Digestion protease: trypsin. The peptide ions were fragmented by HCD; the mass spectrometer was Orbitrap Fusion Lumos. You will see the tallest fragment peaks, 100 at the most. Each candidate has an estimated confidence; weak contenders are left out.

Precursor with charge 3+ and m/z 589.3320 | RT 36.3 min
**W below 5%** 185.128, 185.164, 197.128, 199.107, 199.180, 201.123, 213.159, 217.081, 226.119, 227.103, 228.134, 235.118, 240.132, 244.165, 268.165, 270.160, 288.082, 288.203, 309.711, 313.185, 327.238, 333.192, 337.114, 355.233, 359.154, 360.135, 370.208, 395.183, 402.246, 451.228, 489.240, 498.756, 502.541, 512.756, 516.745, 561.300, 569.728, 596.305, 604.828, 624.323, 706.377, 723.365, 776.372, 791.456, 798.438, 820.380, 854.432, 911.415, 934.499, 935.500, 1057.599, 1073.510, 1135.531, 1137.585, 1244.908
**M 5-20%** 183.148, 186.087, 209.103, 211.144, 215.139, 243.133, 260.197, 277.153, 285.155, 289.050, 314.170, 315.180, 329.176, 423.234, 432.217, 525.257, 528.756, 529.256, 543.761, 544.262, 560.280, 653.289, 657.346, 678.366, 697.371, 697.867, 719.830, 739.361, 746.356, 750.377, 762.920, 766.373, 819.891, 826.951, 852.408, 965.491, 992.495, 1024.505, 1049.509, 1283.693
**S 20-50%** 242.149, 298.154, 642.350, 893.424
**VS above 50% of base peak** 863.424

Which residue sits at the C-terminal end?
That is lysine (K).

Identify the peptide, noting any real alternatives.
LGALQPEIADRDNIIK
Reliability: high, 99%

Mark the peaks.
242.149 → b(3)
244.165 → y(4)^2
260.197 → y(2)
327.238 → a(4)
355.233 → b(4)
642.350 → y(11)^2
697.371 → y(12)-18^2
697.867 → y(12)-17^2
706.377 → y(12)^2
762.920 → y(13)^2
798.438 → y(14)^2
826.951 → y(15)^2
1057.599 → y(9)
1283.693 → y(11)
Likely interfering peptide: NAVFWAENAR [z=2] - b(2) 186.087, b(3) 285.155, y(4) 489.240, y(5) 560.280, y(6) 746.356, y(7) 893.424, y(8) 992.495